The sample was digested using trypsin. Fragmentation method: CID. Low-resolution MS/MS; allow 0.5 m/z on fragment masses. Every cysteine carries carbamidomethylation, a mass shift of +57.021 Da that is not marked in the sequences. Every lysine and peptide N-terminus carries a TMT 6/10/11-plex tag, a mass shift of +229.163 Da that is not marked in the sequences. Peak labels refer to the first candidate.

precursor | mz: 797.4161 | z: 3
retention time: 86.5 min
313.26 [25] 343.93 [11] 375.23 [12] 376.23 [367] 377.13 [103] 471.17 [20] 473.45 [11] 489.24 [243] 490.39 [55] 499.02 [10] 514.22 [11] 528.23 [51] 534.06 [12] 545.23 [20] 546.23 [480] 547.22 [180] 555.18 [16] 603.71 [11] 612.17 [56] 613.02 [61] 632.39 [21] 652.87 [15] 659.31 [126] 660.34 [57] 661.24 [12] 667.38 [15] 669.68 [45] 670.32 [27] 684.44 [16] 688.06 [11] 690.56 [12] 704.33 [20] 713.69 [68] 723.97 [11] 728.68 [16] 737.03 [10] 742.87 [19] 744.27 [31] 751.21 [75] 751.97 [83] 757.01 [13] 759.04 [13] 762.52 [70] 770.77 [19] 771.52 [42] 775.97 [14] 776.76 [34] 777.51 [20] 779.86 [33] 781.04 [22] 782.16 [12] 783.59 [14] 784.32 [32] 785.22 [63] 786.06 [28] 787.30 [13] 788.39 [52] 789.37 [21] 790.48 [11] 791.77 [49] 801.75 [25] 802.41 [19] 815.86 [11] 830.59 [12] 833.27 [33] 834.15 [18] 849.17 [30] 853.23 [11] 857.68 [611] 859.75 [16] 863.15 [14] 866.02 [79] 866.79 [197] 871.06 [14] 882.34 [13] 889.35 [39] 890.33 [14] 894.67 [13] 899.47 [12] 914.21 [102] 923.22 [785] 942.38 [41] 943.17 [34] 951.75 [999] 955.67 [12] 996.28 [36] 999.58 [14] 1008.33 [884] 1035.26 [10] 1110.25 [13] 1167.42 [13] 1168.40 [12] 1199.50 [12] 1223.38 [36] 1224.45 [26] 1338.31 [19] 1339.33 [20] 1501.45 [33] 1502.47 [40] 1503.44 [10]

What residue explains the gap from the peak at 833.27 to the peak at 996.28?
The two peaks differ by 163.01; this matches tyrosine (Y), residue mass 163.06.

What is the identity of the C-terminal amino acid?
K = lysine.

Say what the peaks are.
376.23 [y1], 377.13 [y1 M+1], 471.17 [y2-H2O], 489.24 [y2], 490.39 [y2 M+1], 528.23 [y3-H2O], 546.23 [y3], 547.22 [y3 M+1], 612.17 [b9 2+], 659.31 [y4], 660.34 [y4 M+1], 669.68 [b10 2+], 751.21 [b11 2+], 779.86 [y11 2+], 788.39 [y5], 789.37 [y5 M+1], 801.75 [b12 2+], 833.27 [b6], 834.15 [b6 M+1], 866.79 [b13 2+], 889.35 [y6], 890.33 [y6 M+1], 914.21 [b14-H2O 2+ or b14-NH3 2+], 923.22 [b14 2+], 942.38 [b15-H2O 2+], 951.75 [b15 2+], 996.28 [b7], 1008.33 [b16 2+], 1223.38 [b9], 1224.45 [b9 M+1], 1501.45 [b11]

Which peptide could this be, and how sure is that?
GSCGLEYNLDYTELGLK
Certainty: 0.99

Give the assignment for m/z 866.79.
The identity of the m/z 866.79 peak is b13 2+: the first 13 residues (GSCGLEYNLDYTE), charge 2+.

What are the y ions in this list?
y1, y2, y3, y4, y5, y6 and y11.

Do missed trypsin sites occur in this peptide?
None were missed.

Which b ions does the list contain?
b6, b7, b9, b10, b11, b12, b13, b14, b15 and b16.